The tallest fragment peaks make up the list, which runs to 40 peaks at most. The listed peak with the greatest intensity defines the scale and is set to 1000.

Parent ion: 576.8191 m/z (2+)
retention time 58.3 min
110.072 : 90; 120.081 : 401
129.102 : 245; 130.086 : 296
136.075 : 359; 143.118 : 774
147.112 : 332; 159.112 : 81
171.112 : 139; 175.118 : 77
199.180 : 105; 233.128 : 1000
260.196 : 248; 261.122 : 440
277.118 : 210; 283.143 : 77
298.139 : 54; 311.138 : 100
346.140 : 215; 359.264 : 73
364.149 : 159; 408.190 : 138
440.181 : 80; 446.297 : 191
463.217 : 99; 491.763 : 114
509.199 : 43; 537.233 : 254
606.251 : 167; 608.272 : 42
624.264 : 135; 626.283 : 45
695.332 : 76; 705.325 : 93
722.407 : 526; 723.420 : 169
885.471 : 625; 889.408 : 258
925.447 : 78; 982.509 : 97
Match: AVPYFESVIK
Chance of being right: 99%
Chemical formula: C56H85N11O15
Precursor mass error: +0.9 ppm
Matched intensity: 83%
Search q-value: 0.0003
Protein: 2,3-bisphosphoglycerate-dependent phosphoglycerate mutase (gpmA, A0AA87NRU3)
Location: 158-167
Precursor neutral mass: 1151.624 Da
Fragment matches:
110.072 : 90 "unassigned"; 120.081 : 401 "imm F"
129.102 : 245 "y_1-H2O"; 130.086 : 296 "y_1-NH3"
136.075 : 359 "imm Y"; 143.118 : 774 "a_2"
147.112 : 332 "y_1"; 159.112 : 81 "unassigned"
171.112 : 139 "b_2"; 175.118 : 77 "unassigned"
199.180 : 105 "unassigned"; 233.128 : 1000 "int. PY-CO"
260.196 : 248 "y_2"; 261.122 : 440 "int. PY"
277.118 : 210 "int. FE"; 283.143 : 77 "int. YF-CO"
298.139 : 54 "unassigned"; 311.138 : 100 "int. YF"
346.140 : 215 "int. FES-H2O"; 359.264 : 73 "y_3"
364.149 : 159 "int. FES"; 408.190 : 138 "int. PYF"
440.181 : 80 "int. YFE"; 446.297 : 191 "y_4"
463.217 : 99 "int. FESV"; 491.763 : 114 "y_8^2+"
509.199 : 43 "unassigned"; 537.233 : 254 "int. PYFE"
606.251 : 167 "unassigned"; 608.272 : 42 "unassigned"
624.264 : 135 "int. PYFES"; 626.283 : 45 "unassigned"
695.332 : 76 "unassigned"; 705.325 : 93 "unassigned"
722.407 : 526 "y_6"; 723.420 : 169 "unassigned"
885.471 : 625 "y_7"; 889.408 : 258 "unassigned"
925.447 : 78 "unassigned"; 982.509 : 97 "unassigned"

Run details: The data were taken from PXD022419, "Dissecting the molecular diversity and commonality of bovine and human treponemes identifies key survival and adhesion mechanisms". Conditions of this sample: material: cell pellet. The proteins had been digested by trypsin. MS used: Q Exactive.